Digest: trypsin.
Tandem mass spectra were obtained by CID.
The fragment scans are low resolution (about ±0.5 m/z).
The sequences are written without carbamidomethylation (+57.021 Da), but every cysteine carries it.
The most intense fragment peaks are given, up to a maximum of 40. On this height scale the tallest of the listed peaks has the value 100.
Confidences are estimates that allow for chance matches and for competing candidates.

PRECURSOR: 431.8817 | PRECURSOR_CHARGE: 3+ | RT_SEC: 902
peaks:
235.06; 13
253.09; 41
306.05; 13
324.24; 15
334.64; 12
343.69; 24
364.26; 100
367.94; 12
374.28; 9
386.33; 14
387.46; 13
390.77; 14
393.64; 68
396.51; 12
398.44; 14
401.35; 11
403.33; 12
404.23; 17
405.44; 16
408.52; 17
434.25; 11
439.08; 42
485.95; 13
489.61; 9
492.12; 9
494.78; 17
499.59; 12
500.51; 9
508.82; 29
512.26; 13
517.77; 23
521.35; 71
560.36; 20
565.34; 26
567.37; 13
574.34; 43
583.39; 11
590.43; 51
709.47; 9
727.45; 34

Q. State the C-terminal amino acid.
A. It is lysine (K).

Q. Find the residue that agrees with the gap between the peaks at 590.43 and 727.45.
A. The gap is 137.02, which matches histidine (H), residue mass 137.06.

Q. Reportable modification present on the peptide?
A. No modification to report.

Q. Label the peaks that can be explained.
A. 590.43 (y(5)), 727.45 (y(6) +H), 364.26 (y(6)++), 485.95 (y(8)++ +DK), 521.35 (y(9)++ +A), 393.64 (y(10)+++ +H), 253.09 (b(2) +DH), 324.24 (b(3) +A), 439.08 (b(4) +D), 567.37 (b(5) +K), 517.77 (b(9)++), 574.34 (b(10)++ +I), 235.06 (b(2)-H2O)

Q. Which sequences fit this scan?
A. DHADKHGCIIK
How sure: 99%
Lower-ranked matches: none close